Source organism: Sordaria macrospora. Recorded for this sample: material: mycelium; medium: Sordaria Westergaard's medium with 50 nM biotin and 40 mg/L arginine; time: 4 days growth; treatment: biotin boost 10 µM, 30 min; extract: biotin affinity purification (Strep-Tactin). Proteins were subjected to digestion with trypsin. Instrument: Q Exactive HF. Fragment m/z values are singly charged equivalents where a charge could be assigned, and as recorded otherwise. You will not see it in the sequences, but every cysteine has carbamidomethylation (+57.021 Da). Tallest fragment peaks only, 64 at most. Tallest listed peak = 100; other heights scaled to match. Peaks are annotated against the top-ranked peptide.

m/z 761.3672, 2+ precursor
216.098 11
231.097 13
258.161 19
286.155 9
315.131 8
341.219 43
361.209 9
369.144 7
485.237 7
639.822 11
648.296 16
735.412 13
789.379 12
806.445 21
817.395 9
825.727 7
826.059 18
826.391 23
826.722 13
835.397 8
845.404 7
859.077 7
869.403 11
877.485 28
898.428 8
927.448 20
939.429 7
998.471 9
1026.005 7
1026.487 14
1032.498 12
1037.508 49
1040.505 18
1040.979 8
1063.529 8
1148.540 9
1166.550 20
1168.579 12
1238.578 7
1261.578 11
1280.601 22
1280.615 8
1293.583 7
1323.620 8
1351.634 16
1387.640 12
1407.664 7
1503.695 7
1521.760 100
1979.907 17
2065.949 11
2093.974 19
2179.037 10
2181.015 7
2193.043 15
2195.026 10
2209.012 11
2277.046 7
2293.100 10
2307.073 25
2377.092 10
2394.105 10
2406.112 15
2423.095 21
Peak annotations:
int. ANE: 315.131
y3: 361.209
b5: 485.237
y6: 735.412
y7: 806.445
y8: 877.485
y9: 1037.508
y10-H2O: 1148.540
y10: 1166.550
y11: 1280.601
y12: 1351.634
Suggested sequence: AVANECAANFIS(+27.99)VK (85%)
Modified residues: formylation on S12
Explained intensity: 22%
Bond coverage: 8 of 13
Protein match: CDC48 protein (SMACR_00109, A0A8S8ZNS3)
Residues: 551-564
Residues whose order the peaks leave open: A1-V2, N9-I11, S12-K14